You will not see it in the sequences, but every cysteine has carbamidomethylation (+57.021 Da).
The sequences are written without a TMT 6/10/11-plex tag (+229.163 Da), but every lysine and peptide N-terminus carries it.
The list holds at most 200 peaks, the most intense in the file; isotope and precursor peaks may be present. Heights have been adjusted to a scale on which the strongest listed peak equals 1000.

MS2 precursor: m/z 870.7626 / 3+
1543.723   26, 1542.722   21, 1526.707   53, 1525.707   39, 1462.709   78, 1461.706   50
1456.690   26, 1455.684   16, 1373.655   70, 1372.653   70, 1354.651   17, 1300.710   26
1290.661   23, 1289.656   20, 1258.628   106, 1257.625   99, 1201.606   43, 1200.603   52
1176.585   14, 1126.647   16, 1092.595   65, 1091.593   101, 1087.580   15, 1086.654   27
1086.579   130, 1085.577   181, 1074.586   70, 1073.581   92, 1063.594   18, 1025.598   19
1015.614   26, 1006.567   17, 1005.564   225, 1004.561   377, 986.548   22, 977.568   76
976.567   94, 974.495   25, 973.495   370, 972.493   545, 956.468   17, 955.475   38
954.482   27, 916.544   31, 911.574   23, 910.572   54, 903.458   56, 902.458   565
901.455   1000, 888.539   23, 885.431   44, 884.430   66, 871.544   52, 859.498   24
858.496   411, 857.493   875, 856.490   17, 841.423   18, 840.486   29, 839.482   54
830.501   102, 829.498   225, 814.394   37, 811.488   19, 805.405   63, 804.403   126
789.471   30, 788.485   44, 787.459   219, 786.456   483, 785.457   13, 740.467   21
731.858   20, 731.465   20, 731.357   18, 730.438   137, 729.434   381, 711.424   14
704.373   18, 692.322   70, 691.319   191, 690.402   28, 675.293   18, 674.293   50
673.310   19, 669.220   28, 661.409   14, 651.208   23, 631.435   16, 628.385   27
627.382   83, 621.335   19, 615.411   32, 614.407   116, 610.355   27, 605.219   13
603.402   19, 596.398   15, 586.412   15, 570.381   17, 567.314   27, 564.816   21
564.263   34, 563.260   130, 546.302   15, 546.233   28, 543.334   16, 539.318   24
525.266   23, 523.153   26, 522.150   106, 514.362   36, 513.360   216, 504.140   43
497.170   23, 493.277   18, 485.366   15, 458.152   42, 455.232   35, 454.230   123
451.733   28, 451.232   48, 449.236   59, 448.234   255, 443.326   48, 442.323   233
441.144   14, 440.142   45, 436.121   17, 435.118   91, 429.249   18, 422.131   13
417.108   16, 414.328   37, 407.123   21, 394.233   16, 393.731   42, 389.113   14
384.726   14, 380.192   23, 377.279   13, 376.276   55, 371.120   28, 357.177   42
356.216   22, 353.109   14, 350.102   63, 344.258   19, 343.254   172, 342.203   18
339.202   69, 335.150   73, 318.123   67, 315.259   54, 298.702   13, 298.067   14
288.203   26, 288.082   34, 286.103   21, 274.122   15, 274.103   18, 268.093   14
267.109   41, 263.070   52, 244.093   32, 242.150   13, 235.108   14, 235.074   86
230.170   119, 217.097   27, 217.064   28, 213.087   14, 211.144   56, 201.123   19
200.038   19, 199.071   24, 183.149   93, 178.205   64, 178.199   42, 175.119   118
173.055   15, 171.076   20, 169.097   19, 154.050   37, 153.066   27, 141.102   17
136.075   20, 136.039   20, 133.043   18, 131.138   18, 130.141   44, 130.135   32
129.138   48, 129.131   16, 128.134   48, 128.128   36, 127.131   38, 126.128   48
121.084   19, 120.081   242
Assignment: LVATDGAFSM[Oxidation]DGDIAPLQDICR
Conf.: 99%
Elemental formula: C108[13C]4H181N28[15N]O38S2
Calculated mass: 2609.2668 Da
Matched intensity: 86%
Backbone bonds with an ion: 21 of 21
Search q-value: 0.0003
Species: Mus musculus
Neutral mass: 2609.266 Da
Peaks accounted for:
175.119  y(1)
335.150  y(2)
448.234  y(3)
563.260  y(4)
691.319  y(5)
804.403  y(6)
901.455  y(7)
451.232  y(7)++
972.493  y(8)
1085.577  y(9)
1200.603  y(10)
1257.625  y(11)
1372.653  y(12)
343.254  b(1)
442.323  b(2)
513.360  b(3)
614.407  b(4)
729.434  b(5)
786.456  b(6)
857.493  b(7)
1004.561  b(8)
1091.593  b(9)
1525.707  b(13)
318.123  y(2)-NH3
546.233  y(4)-NH3
673.310  y(5)-H2O
674.293  y(5)-NH3
884.430  y(7)-NH3
954.482  y(8)-H2O
955.475  y(8)-NH3
1354.651  y(12)-H2O
1455.684  y(13)-CH4SO
1542.722  y(14)-CH4SO
596.398  b(4)-H2O
711.424  b(5)-H2O
839.482  b(7)-H2O
986.548  b(8)-H2O
1073.581  b(9)-H2O
1289.656  b(11)-CH4SO
1461.706  b(13)-CH4SO
315.259  a(1)
414.328  a(2)
485.366  a(3)
586.412  a(4)
829.498  a(7)
976.567  a(8)
1063.594  a(9)
141.102  AP-CO internal
169.097  AP internal
173.055  DG internal
183.149  PL-CO internal
211.144  PL internal
217.064  SM[Oxidation]-H2O internal
217.097  FS-H2O internal
235.074  SM[Oxidation] internal
235.108  FS internal
242.150  LQ internal
244.093  QD internal
263.070  M[Oxidation]D internal
274.103  TDG internal
274.122  IC internal
288.082  DGD internal
339.202  PLQ internal
350.102  SM[Oxidation]D internal
357.177  LQD internal
407.123  SM[Oxidation]DG internal
435.118  M[Oxidation]DGD internal
454.230  PLQD internal
497.170  FSM[Oxidation]D internal
567.314  PLQDI internal
120.081  imm(F)
133.043  imm(C(cam))
230.170  tag ion
126.128  reporter
127.131  reporter
128.128  reporter
128.134  reporter
129.131  reporter
129.138  reporter
130.135  reporter
130.141  reporter
131.138  reporter
121.084  imm(F) M+1
344.258  b(1) M+1
436.121  M[Oxidation]DGD internal M+1
443.326  b(2) M+1
449.236  y(3) M+1
451.733  y(7)++ M+1
455.232  PLQD internal M+1
514.362  b(3) M+1
564.263  y(4) M+1
615.411  b(4) M+1
675.293  y(5)-NH3 M+1
692.322  y(5) M+1
730.438  b(5) M+1
787.459  b(6) M+1
805.405  y(6) M+1
830.501  a(7) M+1
840.486  b(7)-H2O M+1
858.496  b(7) M+1
859.498  b(7) M+2
885.431  y(7)-NH3 M+1
902.458  y(7) M+1
903.458  y(7) M+2
973.495  y(8) M+1
974.495  y(8) M+2
977.568  a(8) M+1
1005.564  b(8) M+1
1006.567  b(8) M+2
1074.586  b(9)-H2O M+1
1086.579  y(9) M+1
1087.580  y(9) M+2
1092.595  b(9) M+1
1201.606  y(10) M+1
1258.628  y(11) M+1
1290.661  b(11)-CH4SO M+1
1373.655  y(12) M+1
1456.690  y(13)-CH4SO M+1
1462.709  b(13)-CH4SO M+1
1526.707  b(13) M+1
1543.723  y(14)-CH4SO M+1
Apparently also in the isolation window: DVVFVVGEGEDHDIPIGIDK/3 at m/z 871.14, with y(1) 376.276, b(3) 543.334, y(4) 661.409, b(4) 690.402, b(5) 789.471, y(6) 871.544, b(6) 888.539

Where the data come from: Derived from Mus musculus. Sample details: run type: fraction series; material: liver; genotype: Hlcs floxed; time: 24 h fasted; tmt mix: eGFP-injected control and iCre-injected Hlcs liver knockout; fraction: 14. The digest was prepared with trypsin. The measurements used Orbitrap Fusion Lumos as the mass spectrometer and HCD for fragmentation.